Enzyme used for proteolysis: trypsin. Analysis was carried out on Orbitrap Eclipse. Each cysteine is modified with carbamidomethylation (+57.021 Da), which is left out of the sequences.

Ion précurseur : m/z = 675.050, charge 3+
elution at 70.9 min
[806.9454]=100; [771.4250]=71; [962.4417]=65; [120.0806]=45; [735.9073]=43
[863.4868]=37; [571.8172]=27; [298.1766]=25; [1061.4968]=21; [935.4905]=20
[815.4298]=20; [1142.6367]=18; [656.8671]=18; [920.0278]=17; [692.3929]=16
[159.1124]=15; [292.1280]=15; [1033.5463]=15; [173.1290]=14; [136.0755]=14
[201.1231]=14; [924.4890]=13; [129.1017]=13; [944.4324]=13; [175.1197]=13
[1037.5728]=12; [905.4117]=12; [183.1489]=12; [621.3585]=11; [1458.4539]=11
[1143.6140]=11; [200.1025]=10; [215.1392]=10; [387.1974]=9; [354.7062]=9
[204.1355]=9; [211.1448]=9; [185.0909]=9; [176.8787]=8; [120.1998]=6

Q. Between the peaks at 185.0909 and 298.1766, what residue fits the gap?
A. The peaks are 113.0857 apart, matching leucine or isoleucine (L/I) with residue mass 113.0841.

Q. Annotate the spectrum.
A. y(1) +R at 175.1197; y(11) at 1142.6367; y(11) 2+ at 571.8172; y(12) 2+ +V at 621.3585; y(13) 2+ +A at 656.8671; y(14) 2+ +A at 692.3929; y(15) 2+ +S at 735.9073; y(16) 2+ +A at 771.4250; y(17) 2+ +A at 806.9454; y(18) 2+ +L at 863.4868; y(19) 2+ +L at 920.0278; b(2) +SP at 185.0909; b(3) +L at 298.1766; internal PL-CO at 183.1489; internal PL at 211.1448

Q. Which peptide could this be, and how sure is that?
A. SPLLAASAAVPSATSALRPSR
Est. probability: 0.99

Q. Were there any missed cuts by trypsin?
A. None were missed.

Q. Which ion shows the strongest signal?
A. It is y(17) 2+ at m/z 806.9454: the last 17 residues (AASAAVPSATSALRPSR), charge 2+.

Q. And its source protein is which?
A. AT hook motif-containing protein (TGME49_309250, S8ESA1), residues 173 to 193.